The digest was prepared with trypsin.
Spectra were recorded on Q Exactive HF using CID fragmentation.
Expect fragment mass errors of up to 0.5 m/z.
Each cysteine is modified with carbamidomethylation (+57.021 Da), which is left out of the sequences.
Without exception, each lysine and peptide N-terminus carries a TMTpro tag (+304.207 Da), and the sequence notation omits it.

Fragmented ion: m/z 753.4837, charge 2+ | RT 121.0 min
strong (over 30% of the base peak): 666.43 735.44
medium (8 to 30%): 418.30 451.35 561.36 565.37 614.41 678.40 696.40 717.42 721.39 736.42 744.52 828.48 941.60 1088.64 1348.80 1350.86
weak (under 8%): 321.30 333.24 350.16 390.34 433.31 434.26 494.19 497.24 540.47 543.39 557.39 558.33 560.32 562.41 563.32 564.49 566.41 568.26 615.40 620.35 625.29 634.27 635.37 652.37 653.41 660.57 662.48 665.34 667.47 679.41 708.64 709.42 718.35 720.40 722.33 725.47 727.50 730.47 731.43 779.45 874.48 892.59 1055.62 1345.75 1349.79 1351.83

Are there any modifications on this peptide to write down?
No, none.

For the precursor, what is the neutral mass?
First m/z − 1.00728, then × 2: 1504.953 Da.

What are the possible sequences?
LFITIYK - 0.99

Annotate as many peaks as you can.
451.35 y1; 614.41 y2; 727.50 y3; 828.48 y4; 941.60 y5; 1088.64 y6; 418.30 b1; 565.37 b2; 678.40 b3; 779.45 b4; 892.59 b5; 1055.62 b6; 433.31 y1-18; 709.42 y3-18; 660.57 b3-18; 874.48 b5-18; 390.34 a1; 744.52 precursor-18^2+; 615.40 y2 13C; 679.41 b3 13C